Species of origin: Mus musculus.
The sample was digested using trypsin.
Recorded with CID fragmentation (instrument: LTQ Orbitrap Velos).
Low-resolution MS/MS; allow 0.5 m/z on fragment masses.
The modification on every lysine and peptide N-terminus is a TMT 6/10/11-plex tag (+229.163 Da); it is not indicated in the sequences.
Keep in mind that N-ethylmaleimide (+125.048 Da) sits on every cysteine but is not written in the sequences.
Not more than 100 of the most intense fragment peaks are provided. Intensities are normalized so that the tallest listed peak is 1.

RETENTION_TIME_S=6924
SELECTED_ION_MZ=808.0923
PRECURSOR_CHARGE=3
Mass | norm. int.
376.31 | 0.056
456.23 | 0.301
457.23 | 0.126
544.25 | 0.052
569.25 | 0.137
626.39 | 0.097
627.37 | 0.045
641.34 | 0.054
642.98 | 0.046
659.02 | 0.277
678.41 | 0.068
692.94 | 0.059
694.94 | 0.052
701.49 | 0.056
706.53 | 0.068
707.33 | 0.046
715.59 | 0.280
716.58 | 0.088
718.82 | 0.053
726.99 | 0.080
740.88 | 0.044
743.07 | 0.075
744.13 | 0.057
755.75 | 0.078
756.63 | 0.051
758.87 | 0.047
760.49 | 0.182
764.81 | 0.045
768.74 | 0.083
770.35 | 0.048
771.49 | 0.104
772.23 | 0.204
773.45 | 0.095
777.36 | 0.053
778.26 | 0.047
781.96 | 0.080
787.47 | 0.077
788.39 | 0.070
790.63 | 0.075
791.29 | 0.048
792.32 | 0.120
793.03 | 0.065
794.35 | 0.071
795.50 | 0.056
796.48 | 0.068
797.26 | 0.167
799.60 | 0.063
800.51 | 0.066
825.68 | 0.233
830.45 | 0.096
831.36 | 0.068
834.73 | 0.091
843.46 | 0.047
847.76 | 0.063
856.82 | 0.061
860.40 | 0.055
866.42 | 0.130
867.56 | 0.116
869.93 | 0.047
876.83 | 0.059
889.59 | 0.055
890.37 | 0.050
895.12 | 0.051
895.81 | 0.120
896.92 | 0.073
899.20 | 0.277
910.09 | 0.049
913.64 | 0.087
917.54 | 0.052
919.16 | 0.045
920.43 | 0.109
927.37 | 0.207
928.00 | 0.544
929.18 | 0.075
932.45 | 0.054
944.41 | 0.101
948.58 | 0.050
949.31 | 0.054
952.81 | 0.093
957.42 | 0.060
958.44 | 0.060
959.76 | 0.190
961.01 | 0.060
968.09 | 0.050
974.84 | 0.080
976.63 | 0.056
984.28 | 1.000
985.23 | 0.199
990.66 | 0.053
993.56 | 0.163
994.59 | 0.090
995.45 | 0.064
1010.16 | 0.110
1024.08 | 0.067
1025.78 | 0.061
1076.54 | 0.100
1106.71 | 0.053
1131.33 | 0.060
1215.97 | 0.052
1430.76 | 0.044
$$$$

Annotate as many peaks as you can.
456.23 is y4 or b2; 569.25 is y5; 626.39 is y6; 627.37 is y6 M+1; 659.02 is b9^2; 715.59 is b10^2; 797.26 is b11^2 or b5-18; 825.68 is b12^2; 830.45 is y8; 899.20 is b13^2; 927.37 is b14^2; 944.41 is b6; 984.28 is y17^2 or b15^2; 993.56 is y9; 994.59 is y9 M+1; 1076.54 is b17^2; 1106.71 is y10

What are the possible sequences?
  EPFVLEENEIYGFGLPSPR (secure)

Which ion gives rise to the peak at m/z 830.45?
The ion y8 gives the peak at m/z 830.45; it corresponds to the last 8 residues (GFGLPSPR), charge 1+.

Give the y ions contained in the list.
y5, y6, y8, y9 and y10.

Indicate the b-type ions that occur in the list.
b6, b9, b10, b12, b13, b14 and b17.

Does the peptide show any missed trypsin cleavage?
None.